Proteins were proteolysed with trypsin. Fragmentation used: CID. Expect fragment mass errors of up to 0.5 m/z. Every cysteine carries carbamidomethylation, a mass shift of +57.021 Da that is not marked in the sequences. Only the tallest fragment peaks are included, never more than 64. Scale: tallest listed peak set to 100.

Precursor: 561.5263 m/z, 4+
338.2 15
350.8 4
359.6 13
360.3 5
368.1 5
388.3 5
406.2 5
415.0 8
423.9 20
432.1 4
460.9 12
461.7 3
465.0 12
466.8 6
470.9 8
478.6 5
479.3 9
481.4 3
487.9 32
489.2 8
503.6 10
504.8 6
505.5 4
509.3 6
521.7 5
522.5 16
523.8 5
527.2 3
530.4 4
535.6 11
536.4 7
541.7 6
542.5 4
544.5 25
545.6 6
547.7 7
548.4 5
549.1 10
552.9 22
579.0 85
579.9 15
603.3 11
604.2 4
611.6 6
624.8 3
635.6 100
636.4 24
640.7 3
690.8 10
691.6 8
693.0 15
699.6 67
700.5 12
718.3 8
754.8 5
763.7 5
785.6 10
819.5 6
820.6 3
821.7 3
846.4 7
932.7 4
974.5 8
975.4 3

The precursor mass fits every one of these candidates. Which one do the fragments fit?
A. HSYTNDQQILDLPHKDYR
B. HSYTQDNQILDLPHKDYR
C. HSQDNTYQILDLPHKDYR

Pick A, HSYTNDQQILDLPHKDYR.

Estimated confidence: firm
Assignments: 338.2 y2, 465.0 y7 2+, 522.5 y8 2+, 579.0 y9 2+, 635.6 y10 2+, 699.6 y11 2+, 388.3 b3, 489.2 b4, 603.3 b5, 846.4 b7, 974.5 b8, 487.9 b8 2+, 544.5 b9 2+, 359.6 b6 2+ or y5 2+, 423.9 b7 2+ or y10 3+, 718.3 b6 or y5, 604.2 b5 iso1, 975.4 b8 iso1